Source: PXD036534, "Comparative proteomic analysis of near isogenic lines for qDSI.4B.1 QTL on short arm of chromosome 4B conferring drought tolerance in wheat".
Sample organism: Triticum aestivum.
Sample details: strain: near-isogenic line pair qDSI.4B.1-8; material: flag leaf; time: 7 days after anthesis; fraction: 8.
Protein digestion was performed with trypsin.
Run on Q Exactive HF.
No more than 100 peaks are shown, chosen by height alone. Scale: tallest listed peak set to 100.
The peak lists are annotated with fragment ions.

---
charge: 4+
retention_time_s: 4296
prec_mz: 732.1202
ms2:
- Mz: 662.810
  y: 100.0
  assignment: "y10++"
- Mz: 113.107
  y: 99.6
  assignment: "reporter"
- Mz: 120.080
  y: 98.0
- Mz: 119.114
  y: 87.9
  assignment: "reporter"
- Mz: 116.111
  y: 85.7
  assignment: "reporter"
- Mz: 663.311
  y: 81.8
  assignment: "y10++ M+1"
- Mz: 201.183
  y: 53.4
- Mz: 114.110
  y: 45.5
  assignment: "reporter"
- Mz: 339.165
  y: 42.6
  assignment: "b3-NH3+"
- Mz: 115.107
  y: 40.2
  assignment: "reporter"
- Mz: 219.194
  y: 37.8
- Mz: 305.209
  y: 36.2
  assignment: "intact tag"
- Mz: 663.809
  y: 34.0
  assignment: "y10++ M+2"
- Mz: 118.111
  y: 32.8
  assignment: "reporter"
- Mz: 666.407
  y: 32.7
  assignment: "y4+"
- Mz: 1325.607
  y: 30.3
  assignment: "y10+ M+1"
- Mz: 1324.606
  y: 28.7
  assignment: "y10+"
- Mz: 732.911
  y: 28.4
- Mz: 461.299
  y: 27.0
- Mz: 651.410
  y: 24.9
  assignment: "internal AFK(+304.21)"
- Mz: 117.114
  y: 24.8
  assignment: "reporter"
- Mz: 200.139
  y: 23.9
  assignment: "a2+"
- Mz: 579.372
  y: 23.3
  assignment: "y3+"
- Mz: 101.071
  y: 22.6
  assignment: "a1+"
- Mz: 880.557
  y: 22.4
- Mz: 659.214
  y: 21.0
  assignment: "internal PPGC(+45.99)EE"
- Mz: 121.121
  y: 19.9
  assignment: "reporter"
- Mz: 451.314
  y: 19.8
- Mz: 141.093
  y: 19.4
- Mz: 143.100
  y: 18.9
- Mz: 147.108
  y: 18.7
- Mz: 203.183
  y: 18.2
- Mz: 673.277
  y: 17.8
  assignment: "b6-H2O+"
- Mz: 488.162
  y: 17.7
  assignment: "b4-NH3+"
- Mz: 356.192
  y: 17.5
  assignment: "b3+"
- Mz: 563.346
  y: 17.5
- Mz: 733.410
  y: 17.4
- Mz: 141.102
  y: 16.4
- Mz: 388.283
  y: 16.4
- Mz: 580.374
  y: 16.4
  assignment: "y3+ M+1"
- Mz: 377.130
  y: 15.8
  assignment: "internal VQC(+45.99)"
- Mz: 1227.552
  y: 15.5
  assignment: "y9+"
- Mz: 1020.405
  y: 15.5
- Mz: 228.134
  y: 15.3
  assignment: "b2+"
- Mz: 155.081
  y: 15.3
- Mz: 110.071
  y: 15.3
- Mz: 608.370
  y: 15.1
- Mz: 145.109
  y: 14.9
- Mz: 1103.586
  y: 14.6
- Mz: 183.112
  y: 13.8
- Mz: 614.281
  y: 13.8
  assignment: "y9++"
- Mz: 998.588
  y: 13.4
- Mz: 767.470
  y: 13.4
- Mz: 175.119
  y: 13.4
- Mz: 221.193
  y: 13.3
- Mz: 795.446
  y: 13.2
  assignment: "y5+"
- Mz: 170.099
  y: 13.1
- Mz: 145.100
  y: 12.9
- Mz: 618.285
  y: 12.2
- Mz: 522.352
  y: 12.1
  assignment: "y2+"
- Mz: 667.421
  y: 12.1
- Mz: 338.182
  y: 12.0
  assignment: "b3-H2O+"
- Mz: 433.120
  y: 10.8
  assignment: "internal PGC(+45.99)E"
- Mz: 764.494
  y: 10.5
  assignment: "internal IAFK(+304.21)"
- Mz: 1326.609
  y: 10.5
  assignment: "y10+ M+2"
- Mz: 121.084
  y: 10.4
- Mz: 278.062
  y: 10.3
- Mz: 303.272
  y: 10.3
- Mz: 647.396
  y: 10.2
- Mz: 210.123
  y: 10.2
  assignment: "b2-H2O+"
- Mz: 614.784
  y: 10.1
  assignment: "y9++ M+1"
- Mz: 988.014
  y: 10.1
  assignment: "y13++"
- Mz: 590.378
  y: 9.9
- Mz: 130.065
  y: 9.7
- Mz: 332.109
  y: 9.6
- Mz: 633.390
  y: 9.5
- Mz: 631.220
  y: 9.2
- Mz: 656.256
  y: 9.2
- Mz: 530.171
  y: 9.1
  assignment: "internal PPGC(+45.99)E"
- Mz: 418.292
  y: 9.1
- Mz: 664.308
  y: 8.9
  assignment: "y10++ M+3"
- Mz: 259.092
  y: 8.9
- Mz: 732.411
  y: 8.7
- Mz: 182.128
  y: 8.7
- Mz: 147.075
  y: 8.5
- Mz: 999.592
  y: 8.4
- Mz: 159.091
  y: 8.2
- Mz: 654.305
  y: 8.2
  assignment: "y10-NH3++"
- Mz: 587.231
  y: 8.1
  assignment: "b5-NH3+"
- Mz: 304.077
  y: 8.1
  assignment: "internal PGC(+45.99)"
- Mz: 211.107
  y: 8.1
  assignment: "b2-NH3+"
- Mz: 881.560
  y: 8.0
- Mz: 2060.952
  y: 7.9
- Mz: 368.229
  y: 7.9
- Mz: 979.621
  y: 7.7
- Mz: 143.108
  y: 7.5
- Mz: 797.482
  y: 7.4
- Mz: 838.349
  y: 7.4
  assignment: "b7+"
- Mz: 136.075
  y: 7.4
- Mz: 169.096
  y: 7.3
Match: QVQC(+45.99)VSFIAFK(+304.21)PPGC(+45.99)EESGK(+304.21)A (99%)
PTMs: methylthio (MMTS) blocking on C4, an iTRAQ 8-plex tag on K11, methylthio (MMTS) blocking on C15 and an iTRAQ 8-plex tag on K20
Molecular formula: C114[13C]14H205N31[15N]2O36S4
Theoretical neutral mass: 2924.4518 Da
Bond coverage: 10 of 20
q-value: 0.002
Neutral mass: 2924.452 Da
Order not fixed by the main ion series: Q1-V2, C4-F7, A9-K11, P13-E16, K20-A21